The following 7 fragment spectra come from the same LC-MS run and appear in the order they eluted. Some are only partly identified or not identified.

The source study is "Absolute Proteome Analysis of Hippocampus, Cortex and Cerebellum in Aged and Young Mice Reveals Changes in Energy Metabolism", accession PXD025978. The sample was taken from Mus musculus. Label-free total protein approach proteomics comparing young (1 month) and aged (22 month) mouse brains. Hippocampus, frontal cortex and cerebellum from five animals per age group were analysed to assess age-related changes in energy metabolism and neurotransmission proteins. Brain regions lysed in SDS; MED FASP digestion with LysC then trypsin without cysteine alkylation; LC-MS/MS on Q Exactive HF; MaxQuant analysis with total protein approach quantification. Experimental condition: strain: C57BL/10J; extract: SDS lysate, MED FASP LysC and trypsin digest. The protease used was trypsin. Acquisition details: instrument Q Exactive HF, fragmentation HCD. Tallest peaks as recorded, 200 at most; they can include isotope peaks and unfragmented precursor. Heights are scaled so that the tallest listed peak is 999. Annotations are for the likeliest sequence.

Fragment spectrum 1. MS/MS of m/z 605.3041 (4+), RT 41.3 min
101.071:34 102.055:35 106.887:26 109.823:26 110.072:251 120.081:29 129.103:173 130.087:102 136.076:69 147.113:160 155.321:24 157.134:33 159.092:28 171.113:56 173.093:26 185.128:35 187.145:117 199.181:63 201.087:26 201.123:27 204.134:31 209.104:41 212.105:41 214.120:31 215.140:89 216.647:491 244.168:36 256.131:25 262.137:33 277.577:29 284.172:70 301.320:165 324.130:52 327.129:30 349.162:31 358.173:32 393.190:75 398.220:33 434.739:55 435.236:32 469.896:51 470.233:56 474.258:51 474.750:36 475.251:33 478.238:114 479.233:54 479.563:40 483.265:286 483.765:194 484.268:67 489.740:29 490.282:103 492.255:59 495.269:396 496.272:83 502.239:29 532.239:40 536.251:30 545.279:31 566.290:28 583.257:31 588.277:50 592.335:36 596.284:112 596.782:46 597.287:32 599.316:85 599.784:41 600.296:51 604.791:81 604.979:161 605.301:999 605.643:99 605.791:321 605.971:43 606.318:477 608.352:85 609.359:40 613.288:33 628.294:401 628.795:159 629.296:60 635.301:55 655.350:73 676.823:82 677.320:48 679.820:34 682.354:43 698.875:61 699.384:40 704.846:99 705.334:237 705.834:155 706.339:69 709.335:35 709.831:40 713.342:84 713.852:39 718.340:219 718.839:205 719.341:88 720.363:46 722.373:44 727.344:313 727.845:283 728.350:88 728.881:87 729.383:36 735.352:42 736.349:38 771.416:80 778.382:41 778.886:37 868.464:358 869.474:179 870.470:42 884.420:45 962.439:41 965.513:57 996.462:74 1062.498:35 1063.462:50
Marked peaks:
m/z 147.113: y1
m/z 284.172: y2
m/z 398.220: y3
m/z 495.269: y4
m/z 608.352: y5
m/z 771.416: y6
m/z 868.464: y7
m/z 434.739: y7²⁺
m/z 965.513: y8
m/z 483.265: y8²⁺
m/z 393.190: b4
m/z 492.255: b5
m/z 735.352: b7
m/z 489.740: b9²⁺
m/z 599.784: b11²⁺
m/z 628.294: b12²⁺
m/z 676.823: b13²⁺
m/z 727.344: b14²⁺
m/z 129.103: y1-H2O
m/z 130.087: y1-NH3
m/z 478.238: y4-NH3
m/z 474.750: y8-NH3²⁺
m/z 718.340: b14-H2O²⁺
m/z 605.301: p⁴⁺
m/z 171.113: internal AV
m/z 209.104: internal HA
m/z 212.105: internal PN
m/z 214.120: internal VN
m/z 256.131: internal GPT
m/z 349.162: internal PNH
m/z 536.251: internal ESRY
m/z 682.354: internal PPYIPN
m/z 102.055: immonium E
m/z 110.072: immonium H
m/z 136.076: immonium Y
m/z 475.251: y8-NH3²⁺+i
m/z 483.765: y8²⁺+i
m/z 484.268: y8²⁺+2i
m/z 496.272: y4+i
m/z 609.359: y5+i
m/z 628.795: b12²⁺+i
m/z 629.296: b12²⁺+2i
m/z 677.320: b13²⁺+i
m/z 718.839: b14-H2O²⁺+i
m/z 719.341: b14-H2O²⁺+2i
m/z 727.845: b14²⁺+i
m/z 728.350: b14²⁺+2i
m/z 736.349: b7+i
m/z 869.474: y7+i
m/z 870.470: y7+2i
Candidate peptides:
#1 PSHAVNESRYGGPTPPYIPNHK, almost certain, 99%
PTMs: none
Formula: C108H160N32O32
Share of listed intensity explained: 56%
From protein: N-terminal EF-hand calcium-binding protein 2 (Necab2, Q91ZP9)
Protein positions: 208-229

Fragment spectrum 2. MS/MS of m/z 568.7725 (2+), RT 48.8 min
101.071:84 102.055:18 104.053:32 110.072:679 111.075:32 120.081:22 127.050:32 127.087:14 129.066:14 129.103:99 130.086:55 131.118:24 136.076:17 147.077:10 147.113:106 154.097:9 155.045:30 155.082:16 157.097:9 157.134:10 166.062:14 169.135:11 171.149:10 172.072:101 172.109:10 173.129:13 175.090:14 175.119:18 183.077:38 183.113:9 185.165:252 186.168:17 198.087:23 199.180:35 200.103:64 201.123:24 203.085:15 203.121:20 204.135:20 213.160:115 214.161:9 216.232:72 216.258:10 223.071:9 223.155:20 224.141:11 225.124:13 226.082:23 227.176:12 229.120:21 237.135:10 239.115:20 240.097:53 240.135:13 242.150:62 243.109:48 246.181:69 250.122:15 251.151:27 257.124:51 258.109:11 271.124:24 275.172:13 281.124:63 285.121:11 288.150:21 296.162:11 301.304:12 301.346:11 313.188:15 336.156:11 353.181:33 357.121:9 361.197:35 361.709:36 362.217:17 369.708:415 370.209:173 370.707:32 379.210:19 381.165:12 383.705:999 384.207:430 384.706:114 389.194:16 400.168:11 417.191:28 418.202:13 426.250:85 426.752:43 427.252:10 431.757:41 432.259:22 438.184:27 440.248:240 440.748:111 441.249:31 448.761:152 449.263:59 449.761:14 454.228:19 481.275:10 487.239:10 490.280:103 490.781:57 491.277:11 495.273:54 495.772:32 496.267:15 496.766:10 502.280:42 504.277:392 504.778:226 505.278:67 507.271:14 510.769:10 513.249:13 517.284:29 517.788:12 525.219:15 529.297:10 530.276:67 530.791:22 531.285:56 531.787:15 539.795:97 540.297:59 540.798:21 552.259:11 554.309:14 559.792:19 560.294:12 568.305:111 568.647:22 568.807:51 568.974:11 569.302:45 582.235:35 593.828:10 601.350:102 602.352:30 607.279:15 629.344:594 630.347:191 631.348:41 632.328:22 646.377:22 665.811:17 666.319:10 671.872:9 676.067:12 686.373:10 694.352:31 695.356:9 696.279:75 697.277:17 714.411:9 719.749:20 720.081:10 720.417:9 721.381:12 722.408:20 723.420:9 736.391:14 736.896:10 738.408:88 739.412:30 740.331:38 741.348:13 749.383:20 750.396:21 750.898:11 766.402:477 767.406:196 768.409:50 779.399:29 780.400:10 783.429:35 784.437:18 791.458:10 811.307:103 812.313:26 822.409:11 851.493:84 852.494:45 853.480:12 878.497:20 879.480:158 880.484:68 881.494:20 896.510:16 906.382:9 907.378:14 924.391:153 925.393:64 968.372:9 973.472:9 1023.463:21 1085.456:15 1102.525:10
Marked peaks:
m/z 147.113: y1
m/z 250.122: y2
m/z 381.165: y3
m/z 438.184: y4
m/z 525.219: y5
m/z 582.235: y6
m/z 696.279: y7
m/z 811.307: y8
m/z 924.391: y9
m/z 1023.463: y10
m/z 213.160: b2
m/z 129.103: y1-H2O
m/z 130.086: y1-NH3
m/z 906.382: y9-H2O
m/z 185.165: a2
m/z 104.053: immonium M
m/z 186.168: a2+i
m/z 214.161: b2+i
m/z 697.277: y7+i
m/z 812.313: y8+i
m/z 925.393: y9+i
Candidate peptides:
#1 LVIDNGSGMCK, highly likely, 90%
PTMs: none
Formula: C46H81N13O16S2
Share of listed intensity explained: 11%
From protein: Actin, cytoplasmic 2 (Actg1, P63260)
Protein positions: 8-18
Termini: one end was not made by the enzyme

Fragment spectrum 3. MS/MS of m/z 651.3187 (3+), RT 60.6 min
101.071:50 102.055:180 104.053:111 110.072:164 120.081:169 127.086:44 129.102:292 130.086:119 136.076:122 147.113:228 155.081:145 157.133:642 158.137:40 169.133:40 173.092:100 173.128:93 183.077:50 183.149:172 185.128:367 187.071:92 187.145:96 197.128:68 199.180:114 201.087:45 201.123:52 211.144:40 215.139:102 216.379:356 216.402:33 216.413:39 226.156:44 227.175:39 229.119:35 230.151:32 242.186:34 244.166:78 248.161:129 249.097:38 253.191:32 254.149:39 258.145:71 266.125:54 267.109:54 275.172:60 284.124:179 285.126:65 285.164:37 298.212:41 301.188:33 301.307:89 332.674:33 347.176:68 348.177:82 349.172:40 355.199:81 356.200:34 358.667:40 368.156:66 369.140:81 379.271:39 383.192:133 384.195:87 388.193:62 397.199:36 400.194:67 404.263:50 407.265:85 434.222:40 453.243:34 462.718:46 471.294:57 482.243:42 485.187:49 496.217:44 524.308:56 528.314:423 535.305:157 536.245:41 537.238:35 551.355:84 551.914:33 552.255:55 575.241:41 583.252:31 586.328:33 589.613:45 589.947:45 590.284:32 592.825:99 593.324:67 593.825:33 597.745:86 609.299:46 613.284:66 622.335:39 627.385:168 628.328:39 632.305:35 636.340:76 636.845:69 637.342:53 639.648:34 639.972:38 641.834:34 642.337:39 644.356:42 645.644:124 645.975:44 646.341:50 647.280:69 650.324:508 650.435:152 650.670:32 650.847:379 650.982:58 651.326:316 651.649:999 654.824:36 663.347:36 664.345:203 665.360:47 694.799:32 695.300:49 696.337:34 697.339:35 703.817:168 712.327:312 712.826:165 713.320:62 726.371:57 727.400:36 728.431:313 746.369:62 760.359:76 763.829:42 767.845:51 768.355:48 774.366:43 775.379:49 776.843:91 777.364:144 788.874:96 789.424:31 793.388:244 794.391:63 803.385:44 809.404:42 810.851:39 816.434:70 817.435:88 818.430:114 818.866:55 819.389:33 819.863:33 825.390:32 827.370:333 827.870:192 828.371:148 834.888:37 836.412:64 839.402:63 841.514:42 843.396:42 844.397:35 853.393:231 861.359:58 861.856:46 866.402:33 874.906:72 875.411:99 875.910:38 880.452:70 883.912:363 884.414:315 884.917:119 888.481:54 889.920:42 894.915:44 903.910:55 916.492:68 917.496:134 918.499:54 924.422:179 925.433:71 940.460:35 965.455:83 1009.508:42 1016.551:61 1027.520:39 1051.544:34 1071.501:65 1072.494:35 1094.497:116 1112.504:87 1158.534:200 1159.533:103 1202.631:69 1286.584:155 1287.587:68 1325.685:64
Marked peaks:
m/z 147.113: y1
m/z 404.263: y3
m/z 535.305: y4
m/z 664.345: y5
m/z 332.674: y5²⁺
m/z 793.388: y6
m/z 397.199: y6²⁺
m/z 924.422: y7
m/z 462.718: y7²⁺
m/z 1071.501: y8
m/z 536.245: y8²⁺
m/z 1158.534: y9
m/z 1286.584: y10
m/z 712.327: y11²⁺
m/z 776.843: y12²⁺
m/z 827.370: y13²⁺
m/z 551.914: y13³⁺
m/z 883.912: y14²⁺
m/z 589.613: y14³⁺
m/z 940.460: y15²⁺
m/z 185.128: b2
m/z 298.212: b3
m/z 665.360: b6
m/z 880.452: b8
m/z 1027.520: b9
m/z 129.102: y1-H2O
m/z 130.086: y1-NH3
m/z 646.341: y5-H2O
m/z 775.379: y6-H2O
m/z 388.193: y6-H2O²⁺
m/z 703.817: y11-NH3²⁺
m/z 767.845: y12-H2O²⁺
m/z 818.866: y13-NH3²⁺
m/z 874.906: y14-H2O²⁺
m/z 1009.508: b9-H2O
m/z 157.133: a2
m/z 650.982: p³⁺
m/z 187.145: internal IT-CO
m/z 197.128: internal IT-H2O
m/z 199.180: internal LI-CO
m/z 215.139: internal IT
m/z 227.175: internal LI
m/z 249.097: internal EH-H2O
m/z 266.125: internal HQ
m/z 267.109: internal EH
m/z 368.156: internal TEH
m/z 496.217: internal TEHQ
m/z 101.071: immonium Q
m/z 102.055: immonium E
m/z 104.053: immonium M
m/z 110.072: immonium H
m/z 120.081: immonium F
m/z 158.137: a2+i
m/z 589.947: y14³⁺+i
m/z 590.284: y14³⁺+2i
m/z 712.826: y11²⁺+i
m/z 794.391: y6+i
m/z 827.870: y13²⁺+i
m/z 828.371: y13²⁺+2i
m/z 875.411: y14-H2O²⁺+i
m/z 875.910: y14-H2O²⁺+2i
m/z 884.414: y14²⁺+i
m/z 884.917: y14²⁺+2i
m/z 925.433: y7+i
m/z 1159.533: y9+i
m/z 1287.587: y10+i
Candidate peptides:
#1 ALITEHQSFMEEMTRK picked at isotope +1, almost certain, 99%
PTMs: none
Formula: C83H135N23O27S2
Share of listed intensity explained: 41%
From protein: Microtubule-actin cross-linking factor 1, isoforms 6/7 (Macf1, Q69ZZ9)
Protein positions: 2835-2850

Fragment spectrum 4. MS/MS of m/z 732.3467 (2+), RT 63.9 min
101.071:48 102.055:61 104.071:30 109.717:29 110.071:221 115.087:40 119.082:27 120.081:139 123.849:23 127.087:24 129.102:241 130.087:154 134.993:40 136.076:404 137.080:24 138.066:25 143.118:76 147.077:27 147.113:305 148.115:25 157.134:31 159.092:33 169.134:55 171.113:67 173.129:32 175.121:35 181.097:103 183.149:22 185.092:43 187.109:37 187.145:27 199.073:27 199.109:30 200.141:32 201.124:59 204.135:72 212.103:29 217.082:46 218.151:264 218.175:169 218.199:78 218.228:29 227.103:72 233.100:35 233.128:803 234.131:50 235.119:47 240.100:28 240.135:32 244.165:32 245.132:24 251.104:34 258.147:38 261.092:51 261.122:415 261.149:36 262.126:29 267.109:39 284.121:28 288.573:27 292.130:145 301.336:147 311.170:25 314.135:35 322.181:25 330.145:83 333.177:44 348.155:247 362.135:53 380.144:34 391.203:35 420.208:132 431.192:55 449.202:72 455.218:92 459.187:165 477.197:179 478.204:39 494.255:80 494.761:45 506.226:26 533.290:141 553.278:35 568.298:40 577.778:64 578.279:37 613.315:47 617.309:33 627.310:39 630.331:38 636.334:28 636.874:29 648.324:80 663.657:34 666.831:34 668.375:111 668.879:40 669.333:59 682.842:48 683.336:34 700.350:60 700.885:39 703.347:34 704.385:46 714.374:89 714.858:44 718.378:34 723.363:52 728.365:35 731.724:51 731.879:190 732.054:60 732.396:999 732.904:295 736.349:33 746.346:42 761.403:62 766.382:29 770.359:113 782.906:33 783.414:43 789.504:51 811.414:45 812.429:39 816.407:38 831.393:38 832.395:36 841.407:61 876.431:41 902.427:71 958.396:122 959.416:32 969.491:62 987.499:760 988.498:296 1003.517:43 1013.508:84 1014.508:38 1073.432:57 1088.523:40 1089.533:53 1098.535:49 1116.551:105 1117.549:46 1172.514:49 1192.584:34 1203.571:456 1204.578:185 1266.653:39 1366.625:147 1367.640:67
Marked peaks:
m/z 147.113: y1
m/z 218.151: y2
m/z 333.177: y3
m/z 420.208: y4
m/z 533.290: y5
m/z 648.324: y6
m/z 761.403: y7
m/z 987.499: y9
m/z 494.255: y9²⁺
m/z 1116.551: y10
m/z 1203.571: y11
m/z 1366.625: y12
m/z 261.122: b2
m/z 348.155: b3
m/z 477.197: b4
m/z 129.102: y1-H2O
m/z 130.087: y1-NH3
m/z 200.141: y2-H2O
m/z 201.124: y2-NH3
m/z 969.491: y9-H2O
m/z 1098.535: y10-H2O
m/z 330.145: b3-H2O
m/z 459.187: b4-H2O
m/z 233.128: a2
m/z 449.202: a4
m/z 199.073: internal SE-H2O
m/z 199.109: internal EP-CO
m/z 217.082: internal SE
m/z 227.103: internal EP
m/z 251.104: internal YS
m/z 314.135: internal SEP
m/z 362.135: internal YSE-H2O
m/z 380.144: internal YSE
m/z 568.298: internal PELDL
m/z 102.055: immonium E
m/z 136.076: immonium Y
m/z 137.080: immonium Y+i
m/z 148.115: y1+i
m/z 234.131: a2+i
m/z 262.126: b2+i
m/z 478.204: b4+i
m/z 494.761: y9²⁺+i
m/z 988.498: y9+i
m/z 1117.549: y10+i
m/z 1204.578: y11+i
m/z 1367.640: y12+i
Candidate peptides:
#1 PYSEPELDLSDAK, almost certain, 99%
PTMs: none
Formula: C64H98N14O25
Share of listed intensity explained: 51%
From protein: Serine/threonine-protein kinase MARK1 (Mark1, Q8VHJ5)
Protein positions: 322-334

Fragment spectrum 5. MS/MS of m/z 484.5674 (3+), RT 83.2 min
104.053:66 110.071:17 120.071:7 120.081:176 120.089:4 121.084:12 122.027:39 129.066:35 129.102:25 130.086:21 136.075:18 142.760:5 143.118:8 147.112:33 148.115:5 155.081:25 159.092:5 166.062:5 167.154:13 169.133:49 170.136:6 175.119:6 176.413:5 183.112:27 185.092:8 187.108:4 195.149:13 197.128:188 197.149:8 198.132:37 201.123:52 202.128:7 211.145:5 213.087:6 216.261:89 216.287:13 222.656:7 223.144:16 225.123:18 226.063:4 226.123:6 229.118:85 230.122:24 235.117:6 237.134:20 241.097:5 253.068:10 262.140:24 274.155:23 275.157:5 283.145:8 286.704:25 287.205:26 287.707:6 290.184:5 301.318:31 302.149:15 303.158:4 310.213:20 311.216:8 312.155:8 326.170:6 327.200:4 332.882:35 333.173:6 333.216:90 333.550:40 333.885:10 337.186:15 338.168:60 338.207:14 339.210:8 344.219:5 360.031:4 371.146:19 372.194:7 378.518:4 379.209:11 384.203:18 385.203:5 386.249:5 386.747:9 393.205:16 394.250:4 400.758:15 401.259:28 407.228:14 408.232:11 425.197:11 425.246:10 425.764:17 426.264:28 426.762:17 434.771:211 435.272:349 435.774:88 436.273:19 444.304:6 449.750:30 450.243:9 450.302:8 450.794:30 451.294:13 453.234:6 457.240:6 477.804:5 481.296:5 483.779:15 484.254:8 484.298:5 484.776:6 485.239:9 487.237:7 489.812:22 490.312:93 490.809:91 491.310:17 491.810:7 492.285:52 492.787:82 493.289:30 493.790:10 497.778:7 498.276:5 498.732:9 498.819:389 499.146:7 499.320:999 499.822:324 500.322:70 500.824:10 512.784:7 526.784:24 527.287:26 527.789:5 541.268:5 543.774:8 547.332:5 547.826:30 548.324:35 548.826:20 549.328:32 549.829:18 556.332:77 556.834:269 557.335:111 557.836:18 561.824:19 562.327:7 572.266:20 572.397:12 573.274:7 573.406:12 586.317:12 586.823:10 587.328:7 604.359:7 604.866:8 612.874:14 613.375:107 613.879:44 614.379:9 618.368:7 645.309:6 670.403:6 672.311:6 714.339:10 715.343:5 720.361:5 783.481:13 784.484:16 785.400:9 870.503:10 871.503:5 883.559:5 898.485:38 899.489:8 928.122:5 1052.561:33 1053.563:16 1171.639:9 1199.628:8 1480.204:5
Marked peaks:
m/z 122.027: y1
m/z 253.068: y2
m/z 672.311: b6
m/z 785.400: b7
m/z 393.205: b7²⁺
m/z 898.485: b8
m/z 449.750: b8²⁺
m/z 1052.561: b10
m/z 526.784: b10²⁺
m/z 1199.628: b11
m/z 645.309: y11-H2O²⁺
m/z 384.203: b7-H2O²⁺
m/z 1171.639: a11
m/z 104.053: immonium M
m/z 110.071: immonium H
m/z 120.081: immonium F
m/z 121.084: immonium F+i
m/z 527.287: b10²⁺+i
m/z 527.789: b10²⁺+2i
m/z 899.489: b8+i
m/z 1053.563: b10+i
Candidate peptides:
#1 GSSFHRIIPGFMC, less likely, 25%
#2 VHFFNSFFYDK picked at isotope +1, less likely, 20%
Different peptides fit this precursor.

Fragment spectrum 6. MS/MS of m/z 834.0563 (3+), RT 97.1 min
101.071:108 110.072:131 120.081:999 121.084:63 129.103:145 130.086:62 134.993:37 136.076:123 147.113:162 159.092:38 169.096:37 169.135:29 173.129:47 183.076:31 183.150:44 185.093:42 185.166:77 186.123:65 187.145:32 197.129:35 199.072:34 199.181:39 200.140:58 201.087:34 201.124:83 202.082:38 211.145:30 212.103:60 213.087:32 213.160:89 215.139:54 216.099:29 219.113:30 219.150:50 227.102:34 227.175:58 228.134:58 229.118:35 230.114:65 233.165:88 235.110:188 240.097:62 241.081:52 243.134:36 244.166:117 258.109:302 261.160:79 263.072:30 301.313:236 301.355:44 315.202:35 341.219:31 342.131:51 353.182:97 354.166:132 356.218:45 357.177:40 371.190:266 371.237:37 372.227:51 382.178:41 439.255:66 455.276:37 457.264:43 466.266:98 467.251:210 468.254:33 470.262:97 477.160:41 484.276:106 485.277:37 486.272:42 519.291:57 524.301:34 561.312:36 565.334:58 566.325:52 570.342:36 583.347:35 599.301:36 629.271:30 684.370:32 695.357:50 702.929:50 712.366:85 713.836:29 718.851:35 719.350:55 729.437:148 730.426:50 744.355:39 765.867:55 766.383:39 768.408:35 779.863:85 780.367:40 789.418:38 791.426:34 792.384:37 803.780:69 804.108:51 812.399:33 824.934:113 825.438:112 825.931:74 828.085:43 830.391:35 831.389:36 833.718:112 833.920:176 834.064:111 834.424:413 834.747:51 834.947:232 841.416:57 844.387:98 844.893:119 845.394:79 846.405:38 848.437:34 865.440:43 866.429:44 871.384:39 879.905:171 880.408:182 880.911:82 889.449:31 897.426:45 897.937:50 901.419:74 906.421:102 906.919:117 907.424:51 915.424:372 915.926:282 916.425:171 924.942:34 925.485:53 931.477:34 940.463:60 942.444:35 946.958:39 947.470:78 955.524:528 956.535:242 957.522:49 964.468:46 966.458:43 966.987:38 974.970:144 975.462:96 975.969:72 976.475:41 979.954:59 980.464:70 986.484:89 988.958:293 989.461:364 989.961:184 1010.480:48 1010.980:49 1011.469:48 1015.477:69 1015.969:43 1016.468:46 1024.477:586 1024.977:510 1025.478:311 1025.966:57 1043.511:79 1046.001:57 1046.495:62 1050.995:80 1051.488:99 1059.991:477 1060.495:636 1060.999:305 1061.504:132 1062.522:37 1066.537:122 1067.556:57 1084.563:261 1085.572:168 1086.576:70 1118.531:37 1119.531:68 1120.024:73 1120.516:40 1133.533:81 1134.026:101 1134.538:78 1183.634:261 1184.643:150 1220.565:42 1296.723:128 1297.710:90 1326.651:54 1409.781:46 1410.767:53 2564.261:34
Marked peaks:
m/z 235.110: y2
m/z 382.178: y3
m/z 942.444: y9
m/z 1015.477: y19²⁺
m/z 201.087: b2
m/z 357.177: b4
m/z 1043.511: b10
m/z 779.863: b15²⁺
m/z 844.387: b16²⁺
m/z 879.905: b17²⁺
m/z 915.424: b18²⁺
m/z 988.958: b19²⁺
m/z 1024.477: b20²⁺
m/z 1059.991: b21²⁺
m/z 1133.533: b22²⁺
m/z 183.076: b2-H2O
m/z 871.384: b17-NH3²⁺
m/z 906.421: b18-H2O²⁺
m/z 979.954: b19-H2O²⁺
m/z 1050.995: b21-H2O²⁺
m/z 216.099: internal GTG
m/z 228.134: internal AVG
m/z 371.237: internal TRI
m/z 110.072: immonium H
m/z 120.081: immonium F
m/z 136.076: immonium Y
m/z 121.084: immonium F+i
m/z 780.367: b15²⁺+i
m/z 844.893: b16²⁺+i
m/z 845.394: b16²⁺+2i
m/z 880.408: b17²⁺+i
m/z 880.911: b17²⁺+2i
m/z 906.919: b18-H2O²⁺+i
m/z 907.424: b18-H2O²⁺+2i
m/z 915.926: b18²⁺+i
m/z 916.425: b18²⁺+2i
m/z 980.464: b19-H2O²⁺+i
m/z 989.461: b19²⁺+i
m/z 989.961: b19²⁺+2i
m/z 1024.977: b20²⁺+i
m/z 1025.478: b20²⁺+2i
m/z 1051.488: b21-H2O²⁺+i
m/z 1060.495: b21²⁺+i
m/z 1060.999: b21²⁺+2i
m/z 1061.504: b21²⁺+3i
m/z 1134.026: b22²⁺+i
m/z 1134.538: b22²⁺+2i
Candidate peptides:
#1 EAVGNSTRIDYGTGHEAAFAAFLC, highly likely, 85%
#2 EAGVNSTRIDYGTGHEAAFAAFLC, less likely, 5%
The peaks leave doubt about the order of one residue pair.
PTMs: none
Formula: C109H162N30O36S
Share of listed intensity explained: 42%
From protein: Serine/threonine-protein phosphatase 2A activator (Ptpa, P58389)
Protein positions: 141-164
Termini: one end was not made by the enzyme

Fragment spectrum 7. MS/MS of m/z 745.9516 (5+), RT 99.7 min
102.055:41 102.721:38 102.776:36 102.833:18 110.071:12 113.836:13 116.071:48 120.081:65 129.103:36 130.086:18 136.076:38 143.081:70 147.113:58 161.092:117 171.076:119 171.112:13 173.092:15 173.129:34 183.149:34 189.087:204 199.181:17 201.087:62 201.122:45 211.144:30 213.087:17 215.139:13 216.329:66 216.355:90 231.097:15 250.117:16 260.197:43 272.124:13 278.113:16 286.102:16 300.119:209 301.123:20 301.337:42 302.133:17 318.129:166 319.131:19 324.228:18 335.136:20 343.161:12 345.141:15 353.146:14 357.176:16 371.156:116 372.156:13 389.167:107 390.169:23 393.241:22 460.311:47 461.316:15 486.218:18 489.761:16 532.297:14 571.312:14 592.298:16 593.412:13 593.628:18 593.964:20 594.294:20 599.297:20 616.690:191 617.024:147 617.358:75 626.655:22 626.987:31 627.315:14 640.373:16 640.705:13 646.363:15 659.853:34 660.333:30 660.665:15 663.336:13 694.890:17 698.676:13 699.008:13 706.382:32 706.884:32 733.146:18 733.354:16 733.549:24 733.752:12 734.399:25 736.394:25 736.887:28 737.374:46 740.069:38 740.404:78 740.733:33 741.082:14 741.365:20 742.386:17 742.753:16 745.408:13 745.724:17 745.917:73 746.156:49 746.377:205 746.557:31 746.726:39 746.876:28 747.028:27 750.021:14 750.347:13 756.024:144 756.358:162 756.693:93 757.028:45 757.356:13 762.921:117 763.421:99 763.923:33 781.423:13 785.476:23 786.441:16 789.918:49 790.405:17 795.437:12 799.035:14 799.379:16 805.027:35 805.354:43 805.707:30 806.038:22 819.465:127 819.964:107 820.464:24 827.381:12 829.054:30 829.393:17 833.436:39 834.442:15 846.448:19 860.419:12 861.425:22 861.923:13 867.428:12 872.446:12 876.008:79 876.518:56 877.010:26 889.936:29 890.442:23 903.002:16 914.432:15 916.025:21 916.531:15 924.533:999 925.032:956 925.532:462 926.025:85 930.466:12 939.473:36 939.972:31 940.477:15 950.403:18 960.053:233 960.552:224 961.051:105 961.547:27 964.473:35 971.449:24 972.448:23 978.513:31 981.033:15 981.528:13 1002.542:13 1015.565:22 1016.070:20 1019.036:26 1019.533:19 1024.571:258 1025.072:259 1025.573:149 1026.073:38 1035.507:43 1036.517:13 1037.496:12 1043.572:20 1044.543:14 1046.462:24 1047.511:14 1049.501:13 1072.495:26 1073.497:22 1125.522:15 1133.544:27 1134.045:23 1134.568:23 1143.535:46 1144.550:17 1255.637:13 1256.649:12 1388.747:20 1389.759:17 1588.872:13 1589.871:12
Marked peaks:
m/z 147.113: y1
m/z 260.197: y2
m/z 827.381: y6
m/z 914.432: y7
m/z 971.449: y8
m/z 486.218: y8²⁺
m/z 1072.495: y9
m/z 1143.535: y10
m/z 740.404: b8
m/z 1049.501: b11
m/z 660.333: b13²⁺
m/z 861.425: b17²⁺
m/z 889.936: b18²⁺
m/z 593.628: b18³⁺
m/z 939.473: b19²⁺
m/z 626.655: b19³⁺
m/z 1047.511: b21²⁺
m/z 698.676: b21³⁺
m/z 1133.544: b23²⁺
m/z 756.024: b23³⁺
m/z 805.027: b24³⁺
m/z 129.103: y1-H2O
m/z 130.086: y1-NH3
m/z 592.298: y5-NH3
m/z 1125.522: y10-H2O
m/z 750.347: y14-H2O²⁺
m/z 930.466: b19-H2O²⁺
m/z 733.146: p-CH4SO⁵⁺
m/z 110.071: immonium H
m/z 120.081: immonium F
m/z 593.964: b18³⁺+i
m/z 594.294: b18³⁺+2i
m/z 626.987: b19³⁺+i
m/z 699.008: b21³⁺+i
m/z 733.354: p-CH4SO⁵⁺+i
m/z 733.549: p-CH4SO⁵⁺+2i
m/z 733.752: p-CH4SO⁵⁺+3i
m/z 756.358: b23³⁺+i
m/z 756.693: b23³⁺+2i
m/z 757.028: b23³⁺+3i
m/z 805.354: b24³⁺+i
m/z 861.923: b17²⁺+i
m/z 890.442: b18²⁺+i
m/z 939.972: b19²⁺+i
m/z 940.477: b19²⁺+2i
m/z 972.448: y8+i
m/z 1073.497: y9+i
m/z 1134.045: b23²⁺+i
Candidate peptides:
#1 GDRAGVLAGHDNRVSCLGVTDDGM[+15.9949]AVATGSW[+31.9898]DSFLK, less likely, 35%